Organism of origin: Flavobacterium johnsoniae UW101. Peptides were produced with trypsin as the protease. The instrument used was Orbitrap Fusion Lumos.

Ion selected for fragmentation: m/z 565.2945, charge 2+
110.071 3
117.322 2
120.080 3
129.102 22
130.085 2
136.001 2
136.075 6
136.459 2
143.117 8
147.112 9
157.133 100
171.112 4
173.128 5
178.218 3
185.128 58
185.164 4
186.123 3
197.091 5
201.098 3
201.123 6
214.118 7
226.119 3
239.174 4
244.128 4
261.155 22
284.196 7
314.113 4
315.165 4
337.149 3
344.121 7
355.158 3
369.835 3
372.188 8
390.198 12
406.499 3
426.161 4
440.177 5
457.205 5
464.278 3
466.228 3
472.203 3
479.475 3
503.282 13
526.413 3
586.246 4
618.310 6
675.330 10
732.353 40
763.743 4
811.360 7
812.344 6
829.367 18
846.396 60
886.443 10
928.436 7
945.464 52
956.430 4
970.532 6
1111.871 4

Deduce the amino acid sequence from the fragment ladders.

The 2+ precursor at m/z 565.2945 corresponds to a neutral mass of 1128.574 Da.

y-ion ladder, read starting at the C-terminus, from H2O plus a proton (19.018):
y1 147.112: +128.094 = K
y2 261.155: +114.043 = N
y3 390.198: +129.043 = E
y4 503.282: +113.084 = L/I
y5 618.310: +115.028 = D
y6 675.330: +57.020 = G
y7 732.353: +57.023 = G
y8 846.396: +114.043 = N
y9 945.464: +99.068 = V
MH+ minus the last y ion: 184.12 = a gap that could be A + L/I

b series, N-terminal end first, starting from the mass of a proton (1.007):
b2 185.128: +184.121 = a gap that could be A + L/I
b3 284.196: +99.068 = V

Result: [184.121 Da]VNGGDLENK, incomplete where a mass is shown. Any L could be I.

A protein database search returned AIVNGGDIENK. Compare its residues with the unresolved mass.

184.121: AI, 184.121 by calculation
The whole peptide comes to 1128.578 Da, against 1128.574 measured.

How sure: high, 99%
Ion assignments: y1-H2O = 129.102, y1-NH3 = 130.085, y1 = 147.112, a2 = 157.133, b2 = 185.128, int. VN-CO = 186.123, int. VN = 214.118, y2-NH3 = 244.128, y2 = 261.155, b3 = 284.196, int. NGGD = 344.121, y3-H2O = 372.188, y3 = 390.198, int. DIEN = 472.203, y4 = 503.282, y5 = 618.310, y6 = 675.330, y7 = 732.353, y8-NH3 = 829.367, y8 = 846.396, y9-NH3 = 928.436, y9 = 945.464